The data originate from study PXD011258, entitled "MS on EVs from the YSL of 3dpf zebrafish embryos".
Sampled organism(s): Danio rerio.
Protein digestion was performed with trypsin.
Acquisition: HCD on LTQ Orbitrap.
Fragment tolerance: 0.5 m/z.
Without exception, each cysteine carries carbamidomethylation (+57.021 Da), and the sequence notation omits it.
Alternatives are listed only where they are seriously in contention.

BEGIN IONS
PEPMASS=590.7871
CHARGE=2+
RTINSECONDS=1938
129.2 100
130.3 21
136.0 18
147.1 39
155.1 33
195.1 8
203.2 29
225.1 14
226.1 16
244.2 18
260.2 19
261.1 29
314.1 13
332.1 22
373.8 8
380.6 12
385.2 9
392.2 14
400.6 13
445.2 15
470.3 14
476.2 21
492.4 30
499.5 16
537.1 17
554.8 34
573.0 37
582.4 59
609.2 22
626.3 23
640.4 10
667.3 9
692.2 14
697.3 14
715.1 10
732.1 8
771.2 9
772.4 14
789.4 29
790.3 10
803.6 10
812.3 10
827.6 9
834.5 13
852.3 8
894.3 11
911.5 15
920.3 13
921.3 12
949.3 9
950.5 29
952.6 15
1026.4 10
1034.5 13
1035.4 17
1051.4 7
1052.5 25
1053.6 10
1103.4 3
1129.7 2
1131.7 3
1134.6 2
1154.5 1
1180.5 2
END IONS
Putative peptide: [+26.0157]-KDVDAAYMNK
Estimated confidence: 0.75
Alternative assignments: none of these (confidence 0.25)
Assigned peaks: y1-18 = 129.2, Imm-Y = 136.0, y1 = 147.1, b1 = 155.1, y2 = 261.1, y3 = 392.2, y5 or b6 = 626.3, y6 = 697.3, b7-17 = 772.4, b7 = 789.4, b7 13C = 790.3, y7 = 812.3, y8 = 911.5, b8 = 920.3, y9 = 1026.4, b9 = 1034.5